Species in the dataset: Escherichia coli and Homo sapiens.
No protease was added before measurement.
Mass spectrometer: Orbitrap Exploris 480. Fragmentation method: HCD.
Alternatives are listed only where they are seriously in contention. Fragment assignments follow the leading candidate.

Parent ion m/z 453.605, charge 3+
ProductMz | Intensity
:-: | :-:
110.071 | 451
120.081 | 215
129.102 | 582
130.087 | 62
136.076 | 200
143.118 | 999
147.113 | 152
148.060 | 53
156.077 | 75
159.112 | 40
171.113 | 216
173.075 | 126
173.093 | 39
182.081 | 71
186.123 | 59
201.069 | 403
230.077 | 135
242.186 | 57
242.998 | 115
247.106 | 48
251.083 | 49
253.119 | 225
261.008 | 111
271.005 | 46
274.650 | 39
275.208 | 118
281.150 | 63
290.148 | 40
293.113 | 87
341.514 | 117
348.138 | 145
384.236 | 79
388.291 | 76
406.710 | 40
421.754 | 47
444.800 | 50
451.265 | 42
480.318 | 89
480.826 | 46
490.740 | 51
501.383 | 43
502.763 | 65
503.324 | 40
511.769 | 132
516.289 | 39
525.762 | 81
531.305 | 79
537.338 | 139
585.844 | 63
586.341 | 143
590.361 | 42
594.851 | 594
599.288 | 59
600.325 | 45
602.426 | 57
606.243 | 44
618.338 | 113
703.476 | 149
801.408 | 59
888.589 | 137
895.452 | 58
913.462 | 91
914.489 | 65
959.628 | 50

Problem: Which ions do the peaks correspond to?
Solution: 129.102: y(1)-H2O | 130.087: y(1)-NH3 | 143.118: a(2) | 147.113: y(1) | 171.113: b(2) | 275.208: y(2) | 388.291: y(3) | 444.800: y(8) 2+ | 480.318: y(9) 2+ | 501.383: y(4) | 537.338: y(10) 2+ | 585.844: y(11)-H2O 2+ | 586.341: y(11)-NH3 2+ | 594.851: y(11) 2+ | 602.426: y(5) | 703.476: y(6) | 888.589: y(8) | 959.628: y(9)

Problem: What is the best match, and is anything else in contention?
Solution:
1) GLDNAGKTTILKK, 99%
Likely also present: RLNFSHGTHEY [z=3] - 182.081: y(1) | 384.236: b(3) | 531.305: b(4) | 618.338: b(5) | 913.462: b(8)